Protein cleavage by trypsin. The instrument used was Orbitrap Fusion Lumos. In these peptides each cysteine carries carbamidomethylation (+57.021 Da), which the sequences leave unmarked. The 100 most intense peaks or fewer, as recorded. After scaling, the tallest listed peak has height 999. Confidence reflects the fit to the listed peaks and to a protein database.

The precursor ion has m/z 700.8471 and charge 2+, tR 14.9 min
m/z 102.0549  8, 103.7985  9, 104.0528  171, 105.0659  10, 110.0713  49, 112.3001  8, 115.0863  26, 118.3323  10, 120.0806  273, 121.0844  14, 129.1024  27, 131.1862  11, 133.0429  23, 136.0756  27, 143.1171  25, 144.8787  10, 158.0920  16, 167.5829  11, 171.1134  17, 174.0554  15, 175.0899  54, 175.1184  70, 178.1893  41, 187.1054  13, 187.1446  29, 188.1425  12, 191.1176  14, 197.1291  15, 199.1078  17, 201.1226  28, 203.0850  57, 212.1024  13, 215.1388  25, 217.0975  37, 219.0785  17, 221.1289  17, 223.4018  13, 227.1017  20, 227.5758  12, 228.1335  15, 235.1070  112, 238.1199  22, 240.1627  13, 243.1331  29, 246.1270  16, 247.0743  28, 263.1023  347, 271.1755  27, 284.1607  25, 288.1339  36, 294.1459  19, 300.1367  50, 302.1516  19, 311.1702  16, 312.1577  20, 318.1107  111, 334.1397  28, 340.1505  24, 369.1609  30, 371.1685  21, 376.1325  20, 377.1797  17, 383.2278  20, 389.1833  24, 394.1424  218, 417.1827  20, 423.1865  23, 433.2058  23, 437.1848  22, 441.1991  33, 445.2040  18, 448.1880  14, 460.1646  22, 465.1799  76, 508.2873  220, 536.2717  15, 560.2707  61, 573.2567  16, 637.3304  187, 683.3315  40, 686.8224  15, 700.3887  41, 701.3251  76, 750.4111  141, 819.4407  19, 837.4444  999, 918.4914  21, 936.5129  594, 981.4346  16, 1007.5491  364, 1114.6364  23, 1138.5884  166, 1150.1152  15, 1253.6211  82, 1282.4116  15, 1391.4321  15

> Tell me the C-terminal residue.
Arginine (R)

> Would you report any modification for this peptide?
No, none.

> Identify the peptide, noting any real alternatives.
FDMAVSLEGYLR
How sure: 99%

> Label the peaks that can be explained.
y(1)+ (175.1184), y(4)+ (508.2873), y(5)+ (637.3304), y(6)+ (750.4111), y(7)+ (837.4444), y(8)+ (936.5129), y(9)+ (1007.5491), y(10)+ (1138.5884), y(11)+ (1253.6211), b(2)+ (263.1023), b(3)+ (394.1424), b(4)+ (465.1799), y(1)-NH3+ (158.0920), y(2)-NH3+ (271.1755), y(7)-H2O+ (819.4407), b(3)-H2O+ (376.1325), a(2)+ (235.1070), a(4)+ (437.1848), internal AV-CO (143.1171), internal AV (171.1134), internal MA-CO (175.0899), internal VS (187.1054), internal SL (201.1226), internal MA (203.0850), internal LE-CO (215.1388), internal DM-CO (219.0785), internal LE (243.1331), internal DM (247.0743), internal MAV (302.1516), internal DMA (318.1107), internal MAVS (389.1833), internal DMAV (417.1827), imm E (102.0549), imm M (104.0528), imm F (120.0806), imm Y (136.0756), imm F isotope (121.0844)

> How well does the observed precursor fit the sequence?
The error is -0.7 ppm, given a calculated m/z of 700.8476.

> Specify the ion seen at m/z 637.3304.
You are looking at y(5)+ at m/z 637.3304, which corresponds to the last 5 residues (EGYLR), charge 1+.

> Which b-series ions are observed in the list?
b2, b3 and b4.

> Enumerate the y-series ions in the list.
y1, y4, y5, y6, y7, y8, y9, y10 and y11.